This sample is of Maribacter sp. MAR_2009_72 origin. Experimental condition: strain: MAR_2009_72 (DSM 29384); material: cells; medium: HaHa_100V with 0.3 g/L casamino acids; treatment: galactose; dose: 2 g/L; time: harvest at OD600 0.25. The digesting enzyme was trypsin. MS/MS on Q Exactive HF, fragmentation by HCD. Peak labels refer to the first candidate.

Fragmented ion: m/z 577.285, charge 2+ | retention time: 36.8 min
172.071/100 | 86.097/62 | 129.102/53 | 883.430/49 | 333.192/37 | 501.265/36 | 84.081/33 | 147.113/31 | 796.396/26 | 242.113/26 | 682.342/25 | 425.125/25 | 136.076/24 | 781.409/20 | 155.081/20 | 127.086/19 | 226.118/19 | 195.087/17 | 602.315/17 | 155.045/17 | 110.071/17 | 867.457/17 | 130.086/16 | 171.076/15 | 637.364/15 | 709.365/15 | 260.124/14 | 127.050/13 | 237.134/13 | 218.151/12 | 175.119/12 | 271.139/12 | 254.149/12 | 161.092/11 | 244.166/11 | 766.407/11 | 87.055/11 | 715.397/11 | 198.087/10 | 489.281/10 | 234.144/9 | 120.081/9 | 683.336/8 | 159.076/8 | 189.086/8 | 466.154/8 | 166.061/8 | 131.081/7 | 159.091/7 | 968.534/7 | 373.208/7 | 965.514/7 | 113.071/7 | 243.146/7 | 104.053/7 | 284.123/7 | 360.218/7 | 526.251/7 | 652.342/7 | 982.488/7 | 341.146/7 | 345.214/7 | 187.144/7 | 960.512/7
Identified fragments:
| m/z | ion |
|---|---|
| 147.113 | y1 +K |
| 333.192 | y2 +W |
| 489.281 | y4 +GV |
| 652.342 | y5 +Y |
| 709.365 | y6 +G |
| 796.396 | y7 +S |
| 883.430 | y8 +S |
| 982.488 | y9 +V |
| 172.071 | b2 +GN |
| 271.139 | b3 +V |
| 129.102 | y1-H2O |
| 130.086 | y1-NH3 |
| 155.045 | b2-NH3 |
| 341.146 | b4-NH3 |
| 243.146 | a3 |
| 84.081 | imm K-NH3 |
| 87.055 | imm N |
| 136.076 | imm Y |
| 159.091 | imm W |
Proposed peptides:
#1 GNVSSGYGVWK, probability 99%
Formula: C52H76N14O16; Measured neutral mass: 1152.555 Da